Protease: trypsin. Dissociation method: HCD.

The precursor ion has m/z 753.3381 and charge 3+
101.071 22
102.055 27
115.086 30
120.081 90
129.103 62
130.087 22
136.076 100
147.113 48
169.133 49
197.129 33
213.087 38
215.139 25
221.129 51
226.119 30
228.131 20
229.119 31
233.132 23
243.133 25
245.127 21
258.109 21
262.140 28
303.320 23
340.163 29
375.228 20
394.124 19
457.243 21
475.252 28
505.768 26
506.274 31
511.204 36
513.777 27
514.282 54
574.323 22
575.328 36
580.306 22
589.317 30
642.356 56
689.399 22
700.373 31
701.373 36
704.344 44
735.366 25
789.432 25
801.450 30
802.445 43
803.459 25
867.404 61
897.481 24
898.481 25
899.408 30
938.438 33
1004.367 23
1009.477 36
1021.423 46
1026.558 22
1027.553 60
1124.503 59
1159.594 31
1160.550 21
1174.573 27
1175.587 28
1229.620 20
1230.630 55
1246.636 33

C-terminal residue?
Lysine, written K.

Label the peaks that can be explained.
102.055 imm E, 120.081 imm F, 129.103 y1-H2O, 130.087 y1-NH3, 136.076 imm Y, 147.113 y1, 258.109 DAA internal, 262.140 y2, 375.228 y3, 394.124 YDD internal, 589.317 y5, 704.344 y6, 867.404 y7, 938.438 y8, 1004.367 b9-NH3, 1009.477 y9, 1021.423 b9, 1124.503 y10

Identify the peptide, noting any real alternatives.
FMNNAEENAIDAAYDDVLDK - 99%

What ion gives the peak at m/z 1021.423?
m/z 1021.423 is assigned as b9, that is, the first 9 residues (FMNNAEENA), charge 1+.

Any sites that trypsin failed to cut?
Missed cleavages: none.

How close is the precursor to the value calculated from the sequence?
We calculate m/z 753.3354, so the error is +3.5 ppm.

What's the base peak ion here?
The peak at m/z 136.076 is imm Y: the immonium ion of tyrosine.